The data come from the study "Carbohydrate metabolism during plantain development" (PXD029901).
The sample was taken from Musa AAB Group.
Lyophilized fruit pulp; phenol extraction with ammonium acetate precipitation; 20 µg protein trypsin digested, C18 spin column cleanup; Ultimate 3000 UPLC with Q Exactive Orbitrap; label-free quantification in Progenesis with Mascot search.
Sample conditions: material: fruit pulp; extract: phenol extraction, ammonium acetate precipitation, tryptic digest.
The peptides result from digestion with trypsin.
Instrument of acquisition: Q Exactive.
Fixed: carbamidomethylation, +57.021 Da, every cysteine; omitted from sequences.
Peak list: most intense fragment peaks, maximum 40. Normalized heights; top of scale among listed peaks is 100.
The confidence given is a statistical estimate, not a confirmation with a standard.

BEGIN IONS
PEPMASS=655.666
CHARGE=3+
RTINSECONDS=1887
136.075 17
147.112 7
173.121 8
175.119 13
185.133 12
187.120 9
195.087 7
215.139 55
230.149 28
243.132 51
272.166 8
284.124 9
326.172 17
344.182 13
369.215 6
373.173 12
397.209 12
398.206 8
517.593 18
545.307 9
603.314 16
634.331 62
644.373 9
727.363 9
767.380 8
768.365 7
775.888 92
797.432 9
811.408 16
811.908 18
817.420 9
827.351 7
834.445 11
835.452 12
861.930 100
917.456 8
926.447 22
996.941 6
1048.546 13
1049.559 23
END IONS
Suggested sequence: IETAPADFRFPTTNQTR - 50%; LETAPADFRFPTTNQTR - 50%
These differ only by I and L, which have the same mass.
Assignments (best match):
175.119  y_1
215.139  a_2
243.132  b_2
284.124  internal-PAD
326.172  b_3-H2O
344.182  b_3
397.209  b_4-H2O
634.331  y_10 2+
727.363  y_12 2+
767.380  y_13-NH3 2+
775.888  y_13 2+
811.408  y_14 2+
811.908  y_14 2+ 13C
817.420  y_7
861.930  y_15 2+
917.456  y_16-H2O 2+
926.447  y_16 2+